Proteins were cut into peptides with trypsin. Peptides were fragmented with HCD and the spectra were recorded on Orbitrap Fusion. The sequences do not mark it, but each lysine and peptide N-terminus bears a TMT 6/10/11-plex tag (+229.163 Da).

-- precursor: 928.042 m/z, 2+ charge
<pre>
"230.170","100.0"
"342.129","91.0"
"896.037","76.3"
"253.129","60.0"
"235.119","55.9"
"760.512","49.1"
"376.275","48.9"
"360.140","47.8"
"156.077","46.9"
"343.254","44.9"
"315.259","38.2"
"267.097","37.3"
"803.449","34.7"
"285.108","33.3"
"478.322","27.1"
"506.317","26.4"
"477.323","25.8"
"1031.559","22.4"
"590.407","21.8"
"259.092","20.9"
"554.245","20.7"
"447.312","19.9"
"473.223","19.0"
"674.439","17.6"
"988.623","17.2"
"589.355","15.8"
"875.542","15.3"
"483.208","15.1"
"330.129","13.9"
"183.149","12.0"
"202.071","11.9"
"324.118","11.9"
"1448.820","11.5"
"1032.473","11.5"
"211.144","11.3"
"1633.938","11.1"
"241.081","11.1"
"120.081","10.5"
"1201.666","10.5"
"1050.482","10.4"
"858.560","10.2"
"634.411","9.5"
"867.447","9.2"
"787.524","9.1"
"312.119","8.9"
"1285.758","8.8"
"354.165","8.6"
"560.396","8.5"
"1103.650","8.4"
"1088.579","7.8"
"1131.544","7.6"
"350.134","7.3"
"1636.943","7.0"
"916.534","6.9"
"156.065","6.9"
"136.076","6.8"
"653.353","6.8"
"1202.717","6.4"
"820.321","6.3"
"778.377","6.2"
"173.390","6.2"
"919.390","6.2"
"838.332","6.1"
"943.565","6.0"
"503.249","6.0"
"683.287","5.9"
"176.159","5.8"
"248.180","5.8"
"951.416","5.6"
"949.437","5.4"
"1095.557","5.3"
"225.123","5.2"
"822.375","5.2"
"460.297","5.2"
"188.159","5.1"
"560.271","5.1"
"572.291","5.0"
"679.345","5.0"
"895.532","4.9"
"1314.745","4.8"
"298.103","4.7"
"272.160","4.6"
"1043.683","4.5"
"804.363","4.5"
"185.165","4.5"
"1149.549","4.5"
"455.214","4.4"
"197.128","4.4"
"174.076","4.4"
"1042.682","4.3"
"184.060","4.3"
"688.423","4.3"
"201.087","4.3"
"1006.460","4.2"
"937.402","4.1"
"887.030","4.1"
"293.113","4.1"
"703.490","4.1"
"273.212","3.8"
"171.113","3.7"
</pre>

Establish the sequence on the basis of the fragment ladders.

For the precursor at m/z 928.042 in charge state 2+, the neutral mass is 1854.069 Da.

We read the y series from the C-terminus, starting from water plus a proton (19.018):
y1 376.275: +357.257 = K(+229.16)
y2 477.323: +101.048 = T
y3 590.407: +113.084 = L/I
y4 703.490: +113.083 = L/I
y5 760.512: +57.022 = G
y6 875.542: +115.030 = D
y7 988.623: +113.081 = L/I
y8 1103.650: +115.027 = D
y9 1202.717: +99.067 = V
What is left from the last y ion to MH+: 652.36 = a gap, not read here

b series read N-terminus first; origin at a proton (1.007):
b1 343.254: +342.247 = L/I with the terminal +229.16
b2 506.317: +163.063 = Y
b3 653.353: +147.036 = M(+15.99)
b5 867.447: +214.094 = a gap that could be D + V
b7 1095.557: +228.110 = a gap that could be D + L/I, or E + V, or M + P

The peptide comes out as IYM(ox)VDIDGLLTK, calculated mass 1854.058 Da. Telling L from I takes more than these masses.

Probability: 90%
Ion assignments:
tag ion	230.170
precursor-CH4SO++	896.037
y5	760.512
y1	376.275
b1	343.254
a1	315.259
b5-CH4SO	803.449
a2	478.322
b2	506.317
y2	477.323
b7-CH4SO	1031.559
y3	590.407
y7	988.623
b3-CH4SO	589.355
y6	875.542
y11-CH4SO	1448.820
b9-CH4SO	1201.666
b5	867.447
y10-CH4SO	1285.758
y8	1103.650
b8-CH4SO	1088.579
b6-CH4SO	916.534
immonium Y	136.076
b3	653.353
y9	1202.717
b7	1095.557
y2-NH3	460.297
b10-CH4SO	1314.745
b4-CH4SO	688.423
y4	703.490